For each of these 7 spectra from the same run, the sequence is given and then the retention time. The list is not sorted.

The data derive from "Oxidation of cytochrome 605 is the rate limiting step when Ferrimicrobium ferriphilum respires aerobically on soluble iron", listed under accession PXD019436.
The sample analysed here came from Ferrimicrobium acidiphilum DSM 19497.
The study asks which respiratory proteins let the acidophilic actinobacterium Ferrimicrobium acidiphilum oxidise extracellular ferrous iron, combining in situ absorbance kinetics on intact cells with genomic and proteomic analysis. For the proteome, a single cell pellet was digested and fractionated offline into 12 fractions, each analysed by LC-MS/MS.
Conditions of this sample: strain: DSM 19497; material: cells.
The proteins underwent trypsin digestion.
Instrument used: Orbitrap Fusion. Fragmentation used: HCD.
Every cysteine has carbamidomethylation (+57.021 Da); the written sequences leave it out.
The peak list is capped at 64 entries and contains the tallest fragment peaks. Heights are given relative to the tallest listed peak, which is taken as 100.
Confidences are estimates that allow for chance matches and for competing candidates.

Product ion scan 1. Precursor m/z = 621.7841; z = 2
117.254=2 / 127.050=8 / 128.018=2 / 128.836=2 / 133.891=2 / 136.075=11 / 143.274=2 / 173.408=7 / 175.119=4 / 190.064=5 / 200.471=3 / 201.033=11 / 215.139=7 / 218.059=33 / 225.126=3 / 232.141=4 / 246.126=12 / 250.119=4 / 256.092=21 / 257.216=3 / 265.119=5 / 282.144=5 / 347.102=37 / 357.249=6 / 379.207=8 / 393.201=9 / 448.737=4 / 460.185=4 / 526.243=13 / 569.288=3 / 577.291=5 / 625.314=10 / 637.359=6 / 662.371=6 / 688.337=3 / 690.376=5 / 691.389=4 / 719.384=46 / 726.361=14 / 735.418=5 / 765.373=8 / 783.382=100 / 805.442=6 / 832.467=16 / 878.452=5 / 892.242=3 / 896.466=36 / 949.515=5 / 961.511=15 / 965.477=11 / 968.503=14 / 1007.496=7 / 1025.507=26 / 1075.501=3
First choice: GCEIGTVM(ox)FGR
Confidence in the match: 99%
Competing matches: none found
Assigned peaks: y1 = 175.119, a2 = 190.064, b2 = 218.059, y2 = 232.141, b3 = 347.102, y3 = 379.207, y8^2 = 448.737, b4 = 460.185, y4 = 526.243, y5 = 625.314, y7-CH4SO = 719.384, y6 = 726.361, y7-H2O = 765.373, y7 = 783.382, y8-CH4SO = 832.467, y8-H2O = 878.452, y8 = 896.466, y9-CH4SO = 961.511, y9-H2O = 1007.496, y9 = 1025.507
Retention time: 28.2 min

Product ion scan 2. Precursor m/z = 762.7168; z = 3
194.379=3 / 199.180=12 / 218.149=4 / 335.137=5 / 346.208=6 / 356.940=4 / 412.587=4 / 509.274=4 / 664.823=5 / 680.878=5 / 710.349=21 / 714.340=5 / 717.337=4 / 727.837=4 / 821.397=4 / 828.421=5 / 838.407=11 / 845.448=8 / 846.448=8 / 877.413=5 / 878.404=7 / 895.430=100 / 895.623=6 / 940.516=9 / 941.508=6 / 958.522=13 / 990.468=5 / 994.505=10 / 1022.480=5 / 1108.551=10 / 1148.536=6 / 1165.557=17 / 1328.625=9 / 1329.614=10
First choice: IINTTSASGIYGNVGQSNYGAAK
Confidence in the match: 99%
Competing matches: none found
Assigned peaks: a2 = 199.180, y2 = 218.149, internal YGN = 335.137, y4 = 346.208, y5 = 509.274, y13^2 = 664.823, y7 = 710.349, b9-NH3 = 828.421, y8 = 838.407, b9 = 845.448, b9 isotope = 846.448, y9-H2O = 877.413, y9-NH3 = 878.404, y9 = 895.430, b10-H2O = 940.516, b10-NH3 = 941.508, b10 = 958.522, y10 = 994.505, y11 = 1108.551, y12-NH3 = 1148.536, y12 = 1165.557, y13 = 1328.625
Retention time: 42.6 min

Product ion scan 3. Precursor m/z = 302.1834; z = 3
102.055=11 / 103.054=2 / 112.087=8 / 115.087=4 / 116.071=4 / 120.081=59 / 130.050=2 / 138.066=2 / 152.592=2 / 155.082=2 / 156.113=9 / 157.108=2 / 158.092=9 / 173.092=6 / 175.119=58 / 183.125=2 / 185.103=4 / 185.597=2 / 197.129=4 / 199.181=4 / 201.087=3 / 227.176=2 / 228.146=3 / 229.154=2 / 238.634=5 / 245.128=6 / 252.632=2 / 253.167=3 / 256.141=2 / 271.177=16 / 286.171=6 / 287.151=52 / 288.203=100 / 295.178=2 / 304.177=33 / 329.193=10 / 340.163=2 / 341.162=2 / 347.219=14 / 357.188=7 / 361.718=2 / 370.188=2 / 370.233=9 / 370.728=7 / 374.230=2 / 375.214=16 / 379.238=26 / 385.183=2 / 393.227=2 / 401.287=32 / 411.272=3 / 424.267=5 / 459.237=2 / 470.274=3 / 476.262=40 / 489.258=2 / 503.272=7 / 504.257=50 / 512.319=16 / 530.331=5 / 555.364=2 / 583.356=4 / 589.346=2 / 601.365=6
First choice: FRAEILR
Confidence in the match: 99%
Competing matches: none found
Assigned peaks: imm(E) = 102.055, imm(R-NH3) = 112.087, imm(F) = 120.081, b2^2 = 152.592, y1-H2O = 157.108, y1-NH3 = 158.092, internal AE-CO = 173.092, y1 = 175.119, internal IL-CO = 199.181, internal AE = 201.087, internal IL = 227.176, internal RA = 228.146, b4^2 = 252.632, y2-NH3 = 271.177, b2-NH3 = 287.151, y2 = 288.203, b2 = 304.177, a3 = 347.219, internal RAE = 357.188, y6-H2O^2 = 370.233, y6-NH3^2 = 370.728, b3 = 375.214, y6^2 = 379.238, y3 = 401.287, internal RAEI = 470.274, a4 = 476.262, b4 = 504.257, y4-H2O = 512.319, y4 = 530.331, y5-H2O = 583.356, y5 = 601.365
Retention time: 22.7 min

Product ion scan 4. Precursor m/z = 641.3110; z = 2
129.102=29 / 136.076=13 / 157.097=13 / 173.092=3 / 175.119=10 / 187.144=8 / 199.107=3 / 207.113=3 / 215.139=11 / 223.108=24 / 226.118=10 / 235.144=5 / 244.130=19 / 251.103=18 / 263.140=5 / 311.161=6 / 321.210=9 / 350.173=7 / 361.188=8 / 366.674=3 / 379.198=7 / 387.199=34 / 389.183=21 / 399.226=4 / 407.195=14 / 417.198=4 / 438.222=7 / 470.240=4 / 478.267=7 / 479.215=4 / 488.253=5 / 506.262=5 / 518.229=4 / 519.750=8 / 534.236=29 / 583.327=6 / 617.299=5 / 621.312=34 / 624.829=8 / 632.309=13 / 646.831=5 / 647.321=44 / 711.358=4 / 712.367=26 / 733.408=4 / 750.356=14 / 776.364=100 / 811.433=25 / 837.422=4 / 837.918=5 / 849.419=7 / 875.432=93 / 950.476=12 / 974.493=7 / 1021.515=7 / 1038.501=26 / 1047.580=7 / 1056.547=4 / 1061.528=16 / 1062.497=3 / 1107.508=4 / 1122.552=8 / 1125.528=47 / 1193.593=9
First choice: GVSYVELM(ox)PDR
Confidence in the match: 99%
Competing matches: none found
Assigned peaks: a2 = 129.102, imm(Y) = 136.076, b2 = 157.097, y1 = 175.119, internal SY-CO = 223.108, b3-H2O = 226.118, internal YV-CO = 235.144, b3 = 244.130, internal SY = 251.103, internal YV = 263.140, internal VSY = 350.173, a4 = 379.198, y3 = 387.199, b4-H2O = 389.183, b4 = 407.195, y7^2 = 438.222, y4-CH4SO = 470.240, a5 = 478.267, internal SYVE = 479.215, b5-H2O = 488.253, b5 = 506.262, y8^2 = 519.750, y4 = 534.236, b6-H2O = 617.299, precursor-H2O^2 = 632.309, y5 = 647.321, y6-CH4SO = 712.367, y6 = 776.364, y7-CH4SO = 811.433, y7 = 875.432, y8-CH4SO = 974.493, y8 = 1038.501, y9-CH4SO = 1061.528, b10 = 1107.508, y9 = 1125.528
Another precursor seems to contribute: LTSSIEVATATVEPPHDR [z=3] - b2 = 215.139, y5 = 621.312, y6 = 750.356, y7 = 849.419, y8 = 950.476, y9 = 1021.515, y10 = 1122.552, y11 = 1193.593
Retention time: 27.8 min

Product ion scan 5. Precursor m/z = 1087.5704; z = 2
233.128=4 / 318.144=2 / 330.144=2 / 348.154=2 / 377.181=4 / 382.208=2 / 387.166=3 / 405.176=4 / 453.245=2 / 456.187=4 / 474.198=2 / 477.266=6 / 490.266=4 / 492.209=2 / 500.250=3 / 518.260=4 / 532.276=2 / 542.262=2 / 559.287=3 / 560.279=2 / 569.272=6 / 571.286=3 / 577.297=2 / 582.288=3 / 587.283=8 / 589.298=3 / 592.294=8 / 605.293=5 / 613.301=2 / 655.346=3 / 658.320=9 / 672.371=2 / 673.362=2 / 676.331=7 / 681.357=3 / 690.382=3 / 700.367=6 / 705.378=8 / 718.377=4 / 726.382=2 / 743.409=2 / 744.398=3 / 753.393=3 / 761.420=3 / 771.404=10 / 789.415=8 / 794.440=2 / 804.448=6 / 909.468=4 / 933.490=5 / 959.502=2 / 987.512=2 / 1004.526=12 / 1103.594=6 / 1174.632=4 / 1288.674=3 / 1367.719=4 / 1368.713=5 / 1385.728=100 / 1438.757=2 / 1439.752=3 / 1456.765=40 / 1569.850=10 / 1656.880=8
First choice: LSGPYSLAPNAVAEVIDTQTK
Confidence in the match: 99%
Competing matches: none found
Assigned peaks: internal GPY = 318.144, internal PYS-H2O = 330.144, internal PYS = 348.154, internal PNAV = 382.208, internal SGPY = 405.176, internal PNAVA = 453.245, y4 = 477.266, a5 = 490.266, b5-H2O = 500.250, b5 = 518.260, internal PYSLA = 532.276, a6 = 577.297, internal PNAVAE = 582.288, b6-H2O = 587.283, y5 = 592.294, b6 = 605.293, a7 = 690.382, b7-H2O = 700.367, y6 = 705.378, b7 = 718.377, a8 = 761.420, b8-H2O = 771.404, b8 = 789.415, y7 = 804.448, y8 = 933.490, y19^2 = 987.512, y9 = 1004.526, y10 = 1103.594, y11 = 1174.632, y12 = 1288.674, y13-H2O = 1367.719, y13-NH3 = 1368.713, y13 = 1385.728, y14-H2O = 1438.757, y14-H2O isotope = 1439.752, y14 = 1456.765, y15 = 1569.850, y16 = 1656.880
Retention time: 59.9 min

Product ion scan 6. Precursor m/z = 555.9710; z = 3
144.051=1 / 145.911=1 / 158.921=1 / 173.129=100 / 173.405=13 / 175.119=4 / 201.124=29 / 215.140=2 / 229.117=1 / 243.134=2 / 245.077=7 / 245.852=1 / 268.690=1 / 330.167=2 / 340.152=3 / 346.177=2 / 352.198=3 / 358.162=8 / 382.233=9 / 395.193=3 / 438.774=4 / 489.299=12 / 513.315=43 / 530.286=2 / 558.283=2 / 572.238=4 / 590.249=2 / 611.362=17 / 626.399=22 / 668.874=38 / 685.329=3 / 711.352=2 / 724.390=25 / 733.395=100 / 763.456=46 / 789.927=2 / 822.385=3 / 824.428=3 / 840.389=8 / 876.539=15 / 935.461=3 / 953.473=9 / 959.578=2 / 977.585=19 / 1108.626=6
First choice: SLEDLMTIHLPQLR
Confidence in the match: 99%
Competing matches: none found
Assigned peaks: a2 = 173.129, y1 = 175.119, b2 = 201.124, internal TI = 215.140, internal DL = 229.117, internal LE = 243.134, internal ED = 245.077, b3 = 330.167, internal LED-H2O = 340.152, internal LMT = 346.177, internal TIH = 352.198, internal LED = 358.162, y6^2 = 382.233, y7^2 = 438.774, y8^2 = 489.299, y4 = 513.315, a5 = 530.286, b5 = 558.283, y10^2 = 611.362, y5 = 626.399, y11^2 = 668.874, y12-H2O^2 = 724.390, y12^2 = 733.395, y6 = 763.456, y7 = 876.539, y8-H2O = 959.578, y8 = 977.585, y9 = 1108.626
Retention time: 44.0 min

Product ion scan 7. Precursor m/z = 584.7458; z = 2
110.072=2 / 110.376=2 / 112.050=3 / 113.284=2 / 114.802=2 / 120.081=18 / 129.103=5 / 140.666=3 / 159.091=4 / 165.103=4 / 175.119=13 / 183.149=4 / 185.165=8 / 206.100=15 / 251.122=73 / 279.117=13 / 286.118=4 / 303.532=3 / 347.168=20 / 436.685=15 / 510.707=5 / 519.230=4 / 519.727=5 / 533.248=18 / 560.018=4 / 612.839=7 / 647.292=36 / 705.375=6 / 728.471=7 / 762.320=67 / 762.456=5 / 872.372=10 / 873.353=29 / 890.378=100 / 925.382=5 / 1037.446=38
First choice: MFQDNWGDR
Confidence in the match: 99%
Competing matches: none found
Assigned peaks: imm(F) = 120.081, imm(W) = 159.091, y1 = 175.119, a2 = 251.122, b2 = 279.117, y3 = 347.168, y7-H2O^2 = 436.685, y8^2 = 519.230, y8^2 isotope = 519.727, y4 = 533.248, y5 = 647.292, y6 = 762.320, y7-H2O = 872.372, y7-NH3 = 873.353, y7 = 890.378, y8 = 1037.446
Retention time: 28.0 min